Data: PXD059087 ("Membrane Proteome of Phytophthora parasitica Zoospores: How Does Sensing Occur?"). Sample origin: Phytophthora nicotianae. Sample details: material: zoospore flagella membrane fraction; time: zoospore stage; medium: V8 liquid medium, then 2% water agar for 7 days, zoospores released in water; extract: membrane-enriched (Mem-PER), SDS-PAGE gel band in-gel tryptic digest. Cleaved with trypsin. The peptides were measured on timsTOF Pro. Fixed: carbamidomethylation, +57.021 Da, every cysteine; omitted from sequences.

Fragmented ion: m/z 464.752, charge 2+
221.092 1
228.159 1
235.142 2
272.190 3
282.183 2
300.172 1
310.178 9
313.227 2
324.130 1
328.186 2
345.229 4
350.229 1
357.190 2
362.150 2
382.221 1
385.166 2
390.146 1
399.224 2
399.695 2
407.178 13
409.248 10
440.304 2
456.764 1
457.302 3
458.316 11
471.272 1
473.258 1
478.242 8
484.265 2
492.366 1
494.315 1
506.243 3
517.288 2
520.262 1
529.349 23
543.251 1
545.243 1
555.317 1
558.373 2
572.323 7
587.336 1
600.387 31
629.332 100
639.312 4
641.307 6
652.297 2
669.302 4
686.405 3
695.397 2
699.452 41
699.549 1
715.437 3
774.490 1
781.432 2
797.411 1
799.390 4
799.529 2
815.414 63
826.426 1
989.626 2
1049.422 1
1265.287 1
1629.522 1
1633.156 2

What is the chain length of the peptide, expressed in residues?
7 amino acid residues.

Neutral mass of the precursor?
It is 927.489 Da, since (m/z − 1.00728) × 2 gives that value.

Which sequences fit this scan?
LWGYVYK
Confidence: very high
Other candidates: none

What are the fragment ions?
internal GY 221.092
b2+ 300.172
y2+ 310.178
b3+ 357.190
y6-NH3++ 399.695
y3+ 409.248
internal WGYV 506.243
b4+ 520.262
y5+ 629.332
y6+ 815.414